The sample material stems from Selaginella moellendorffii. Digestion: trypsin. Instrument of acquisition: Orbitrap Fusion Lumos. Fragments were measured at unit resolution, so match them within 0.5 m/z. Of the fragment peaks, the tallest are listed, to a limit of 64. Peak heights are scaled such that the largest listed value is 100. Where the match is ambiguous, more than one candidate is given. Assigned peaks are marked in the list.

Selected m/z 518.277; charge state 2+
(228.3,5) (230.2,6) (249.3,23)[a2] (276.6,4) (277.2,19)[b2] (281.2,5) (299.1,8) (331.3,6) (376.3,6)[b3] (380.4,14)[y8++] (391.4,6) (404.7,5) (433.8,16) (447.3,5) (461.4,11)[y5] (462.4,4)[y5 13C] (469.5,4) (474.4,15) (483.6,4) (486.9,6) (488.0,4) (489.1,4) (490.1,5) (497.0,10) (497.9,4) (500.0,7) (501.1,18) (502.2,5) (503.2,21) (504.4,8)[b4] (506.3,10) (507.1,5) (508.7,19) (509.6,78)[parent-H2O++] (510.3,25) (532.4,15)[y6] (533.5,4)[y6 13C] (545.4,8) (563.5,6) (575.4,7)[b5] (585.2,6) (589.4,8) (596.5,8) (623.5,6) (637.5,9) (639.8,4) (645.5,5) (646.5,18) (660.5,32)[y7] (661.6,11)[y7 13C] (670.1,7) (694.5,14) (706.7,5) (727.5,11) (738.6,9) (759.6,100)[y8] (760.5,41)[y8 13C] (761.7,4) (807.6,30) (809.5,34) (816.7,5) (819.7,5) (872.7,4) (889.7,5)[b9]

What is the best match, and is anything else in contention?
- YIVQAGEGAK (99%)

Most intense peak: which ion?
m/z 759.6, ion y8, the last 8 residues (VQAGEGAK), charge 1+.

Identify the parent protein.
AAA+ ATPase domain-containing protein (SELMODRAFT_168159, D8R5V9), residues 490 to 499; it is shared, with other genes numbering 1.

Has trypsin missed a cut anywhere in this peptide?
Missed sites: 0.

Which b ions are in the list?
b2, b3, b4, b5 and b9.